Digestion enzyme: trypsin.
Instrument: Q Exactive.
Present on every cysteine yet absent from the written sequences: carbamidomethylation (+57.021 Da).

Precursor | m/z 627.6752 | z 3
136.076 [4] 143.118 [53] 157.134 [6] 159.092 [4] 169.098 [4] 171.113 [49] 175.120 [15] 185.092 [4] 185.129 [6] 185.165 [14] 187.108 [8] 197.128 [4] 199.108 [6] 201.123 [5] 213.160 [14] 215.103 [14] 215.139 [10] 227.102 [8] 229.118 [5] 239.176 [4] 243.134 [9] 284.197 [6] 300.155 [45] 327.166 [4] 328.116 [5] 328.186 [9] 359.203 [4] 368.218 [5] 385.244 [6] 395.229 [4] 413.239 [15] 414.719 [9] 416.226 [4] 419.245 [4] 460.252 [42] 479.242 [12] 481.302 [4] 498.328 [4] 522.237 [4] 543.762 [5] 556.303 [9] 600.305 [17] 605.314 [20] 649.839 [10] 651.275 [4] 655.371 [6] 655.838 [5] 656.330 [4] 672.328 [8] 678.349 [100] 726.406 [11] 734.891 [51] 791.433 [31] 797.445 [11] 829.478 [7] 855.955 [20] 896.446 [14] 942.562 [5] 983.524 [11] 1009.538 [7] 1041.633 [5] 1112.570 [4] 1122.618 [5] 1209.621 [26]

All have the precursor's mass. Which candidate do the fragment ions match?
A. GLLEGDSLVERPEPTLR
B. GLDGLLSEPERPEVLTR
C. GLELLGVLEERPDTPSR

It is C, GLELLGVLEERPDTPSR. The number of matched b and y ions is 7 for A, 3 for B and 16 for C.

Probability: 0.99
Interpreted peaks:
175.120	y1
359.203	y3
460.252	y4
672.328	y6
414.719	y7++
479.242	y8++
543.762	y9++
600.305	y10++
649.839	y11++
678.349	y12++
734.891	y13++
791.433	y14++
855.955	y15++
171.113	b2
300.155	b3
413.239	b4
395.229	b4-H2O
143.118	a2
385.244	a4
185.092	int(PS)
185.165	int(VL-CO)
199.108	int(TP)
213.160	int(VL)
215.139	int(LE-CO)
243.134	int(LE)
284.197	int(LLG)
Likely co-fragmented peptide: VDLAATTPEWAAVHMLR, 3+, precursor 627.66. Ions: b2 215.103, b3 328.186, y3 419.245, y4 556.303, y5 655.371, y6 726.406, y7 797.445, y8 983.524, y9 1112.570, y10 1209.621